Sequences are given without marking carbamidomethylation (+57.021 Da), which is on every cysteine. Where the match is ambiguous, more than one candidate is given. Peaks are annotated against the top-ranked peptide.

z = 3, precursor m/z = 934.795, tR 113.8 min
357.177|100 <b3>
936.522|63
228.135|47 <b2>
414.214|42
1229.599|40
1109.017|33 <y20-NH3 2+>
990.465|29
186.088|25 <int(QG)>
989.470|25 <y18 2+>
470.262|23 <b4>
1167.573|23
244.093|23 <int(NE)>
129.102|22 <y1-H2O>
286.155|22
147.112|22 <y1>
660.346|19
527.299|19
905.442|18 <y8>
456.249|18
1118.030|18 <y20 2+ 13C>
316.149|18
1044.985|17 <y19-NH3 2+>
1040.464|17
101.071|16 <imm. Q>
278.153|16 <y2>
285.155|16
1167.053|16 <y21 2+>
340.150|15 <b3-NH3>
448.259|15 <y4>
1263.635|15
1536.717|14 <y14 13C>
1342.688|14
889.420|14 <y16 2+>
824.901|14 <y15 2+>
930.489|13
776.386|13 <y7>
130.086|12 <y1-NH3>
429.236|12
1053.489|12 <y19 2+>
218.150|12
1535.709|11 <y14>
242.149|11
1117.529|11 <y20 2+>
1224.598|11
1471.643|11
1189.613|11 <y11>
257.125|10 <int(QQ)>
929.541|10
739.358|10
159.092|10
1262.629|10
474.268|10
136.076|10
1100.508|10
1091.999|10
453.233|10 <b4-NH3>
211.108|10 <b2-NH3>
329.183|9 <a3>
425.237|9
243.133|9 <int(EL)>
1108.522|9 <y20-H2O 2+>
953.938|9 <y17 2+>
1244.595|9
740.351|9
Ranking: {"INELVQQAEELGCEGKVEEAQGIMK": "very strong, 99%"}
PTMs: only the fixed ones; Calculated mass: 2801.3575 Da; Intensity explained: 54%; Backbone bonds with an ion: 16 of 24; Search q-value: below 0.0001; From protein: Luc7-like protein 3 (DPMN_181603, A0A9D4DCN5); Position in protein: 137-161

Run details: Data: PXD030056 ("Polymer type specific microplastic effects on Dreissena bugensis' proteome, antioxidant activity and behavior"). The sample is from Dreissena rostriformis bugensis. Protease: trypsin. MS used: Q Exactive HF-X.